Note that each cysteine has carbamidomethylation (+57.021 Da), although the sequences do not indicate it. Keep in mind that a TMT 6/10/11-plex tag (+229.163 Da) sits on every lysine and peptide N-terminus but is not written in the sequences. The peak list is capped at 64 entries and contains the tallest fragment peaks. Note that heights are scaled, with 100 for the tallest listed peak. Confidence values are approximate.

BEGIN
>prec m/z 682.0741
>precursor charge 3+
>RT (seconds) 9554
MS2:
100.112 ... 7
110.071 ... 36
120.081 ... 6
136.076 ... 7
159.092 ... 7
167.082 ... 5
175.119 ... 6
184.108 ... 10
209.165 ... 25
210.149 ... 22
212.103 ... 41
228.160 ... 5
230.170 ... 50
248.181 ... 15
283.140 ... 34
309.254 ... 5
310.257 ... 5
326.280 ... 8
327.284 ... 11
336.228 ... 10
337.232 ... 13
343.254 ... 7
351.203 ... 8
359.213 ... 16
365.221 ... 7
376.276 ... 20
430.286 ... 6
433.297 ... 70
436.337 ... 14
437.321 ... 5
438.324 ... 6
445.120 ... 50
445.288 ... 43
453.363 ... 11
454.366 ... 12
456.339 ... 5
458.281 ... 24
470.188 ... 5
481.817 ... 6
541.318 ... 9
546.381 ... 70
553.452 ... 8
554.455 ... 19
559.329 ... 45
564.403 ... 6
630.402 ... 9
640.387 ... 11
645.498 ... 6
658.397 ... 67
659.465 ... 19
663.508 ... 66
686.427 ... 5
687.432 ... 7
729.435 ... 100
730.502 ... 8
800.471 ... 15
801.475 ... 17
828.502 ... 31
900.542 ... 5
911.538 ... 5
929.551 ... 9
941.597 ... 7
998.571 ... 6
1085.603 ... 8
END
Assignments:
376.276 y1 +K
433.297 y2 +G
546.381 y3 +L
659.465 y4 +I
730.502 y5 +A
941.597 y7 +PN
359.213 b1 +E
458.281 b2 +V
559.329 b3 +T
658.397 b4 +V
729.435 b5 +A
828.502 b6 +V
929.551 b7 +T
541.318 b3-H2O
640.387 b4-H2O
911.538 b7-H2O
998.571 b8-H2O
1085.603 b9-H2O
430.286 a2
630.402 a4
184.108 int(PN-CO)
212.103 int(PN)
283.140 int(PNA)
230.170 tag ion
Leading candidate: EVTVAVTSSPNAILGK
Match confidence: very high
Other possibilities: none close
Elemental formula: C85[13C]8H160N20[15N]2O28; Precursor error: +1.1 ppm; Share of listed intensity explained: 56%; Bonds covered: 13 of 15; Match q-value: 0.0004; Taxon: Homo sapiens; Precursor neutral mass: 2043.200 Da; Order taken from the database: P10-N11

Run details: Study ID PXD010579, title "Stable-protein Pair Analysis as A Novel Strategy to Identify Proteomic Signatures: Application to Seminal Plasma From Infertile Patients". This one is from Homo sapiens. Conditions of this sample: material: seminal plasma. The peptides result from digestion with trypsin. Fragmentation by HCD; spectra measured on LTQ Orbitrap Velos.